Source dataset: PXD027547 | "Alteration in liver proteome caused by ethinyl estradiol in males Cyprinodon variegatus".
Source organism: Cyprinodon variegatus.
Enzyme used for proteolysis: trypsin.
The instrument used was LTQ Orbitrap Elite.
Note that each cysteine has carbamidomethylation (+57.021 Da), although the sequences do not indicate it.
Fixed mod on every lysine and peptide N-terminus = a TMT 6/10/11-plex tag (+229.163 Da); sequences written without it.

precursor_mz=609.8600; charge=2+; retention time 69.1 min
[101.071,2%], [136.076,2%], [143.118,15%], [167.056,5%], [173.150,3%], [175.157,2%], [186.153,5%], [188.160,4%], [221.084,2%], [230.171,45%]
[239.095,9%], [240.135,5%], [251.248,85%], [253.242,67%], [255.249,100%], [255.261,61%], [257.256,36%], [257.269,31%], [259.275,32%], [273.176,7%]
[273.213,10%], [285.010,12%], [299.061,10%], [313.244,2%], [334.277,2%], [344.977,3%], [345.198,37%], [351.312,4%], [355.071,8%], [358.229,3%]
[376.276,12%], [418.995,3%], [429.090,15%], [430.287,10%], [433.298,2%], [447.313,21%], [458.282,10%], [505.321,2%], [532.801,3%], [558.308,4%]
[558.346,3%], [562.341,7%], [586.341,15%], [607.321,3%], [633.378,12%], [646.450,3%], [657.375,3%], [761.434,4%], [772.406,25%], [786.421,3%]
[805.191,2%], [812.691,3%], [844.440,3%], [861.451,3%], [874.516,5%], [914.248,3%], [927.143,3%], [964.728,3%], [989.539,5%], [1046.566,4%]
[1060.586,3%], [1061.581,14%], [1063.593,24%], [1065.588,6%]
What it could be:
#1 DIQADAK (99%)
Modified residues: only the fixed ones | Molecular formula: C47[13C]8H93N11[15N]2O17 | Calculated mass: 1217.7021 Da | Cleavages seen: 6 of 6 | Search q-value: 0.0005 | Species: Cyprinodon variegatus | Residues the ladder does not order: none
Assignments: 376.276: y1 +K; 447.313: y2 +A; 562.341: y3 +D; 633.378: y4 +A; 761.434: y5 +Q; 874.516: y6 +I; 345.198: b1 +D; 458.282: b2 +I; 586.341: b3 +Q; 657.375: b4 +A; 772.406: b5 +D; 430.287: a2; 558.346: a3; 101.071: immonium Q; 230.171: intact tag